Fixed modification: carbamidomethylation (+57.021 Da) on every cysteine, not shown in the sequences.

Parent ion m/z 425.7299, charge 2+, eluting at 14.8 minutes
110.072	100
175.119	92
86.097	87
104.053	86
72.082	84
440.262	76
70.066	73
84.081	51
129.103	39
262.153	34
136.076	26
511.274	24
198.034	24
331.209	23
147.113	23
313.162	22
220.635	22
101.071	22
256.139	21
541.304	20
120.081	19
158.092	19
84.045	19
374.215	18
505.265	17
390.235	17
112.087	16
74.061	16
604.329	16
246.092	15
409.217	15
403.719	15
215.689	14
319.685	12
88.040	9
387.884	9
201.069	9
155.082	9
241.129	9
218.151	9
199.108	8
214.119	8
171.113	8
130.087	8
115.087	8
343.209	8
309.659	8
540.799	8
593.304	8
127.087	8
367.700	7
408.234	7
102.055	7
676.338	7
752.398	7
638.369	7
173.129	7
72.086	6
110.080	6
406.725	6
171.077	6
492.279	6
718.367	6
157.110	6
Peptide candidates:
#1 TRFDGVR	moderate, 80%
Precursor neutral mass: 849.445 Da
Annotated peaks: [(175.119, "y1"), (331.209, "y3"), (593.304, "y5"), (676.338, "b6"), (157.110, "y1-H2O"), (158.092, "y1-NH3"), (241.129, "b2-NH3"), (74.061, "a1"), (72.082, "imm. V"), (88.040, "imm. D"), (112.087, "imm. R-NH3"), (120.081, "imm. F")]

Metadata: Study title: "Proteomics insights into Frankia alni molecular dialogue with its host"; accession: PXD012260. The sample comes from Frankia alni ACN14a. Experimental condition: strain: ACN14a. Protein digestion was performed with trypsin. Recorded on Q Exactive.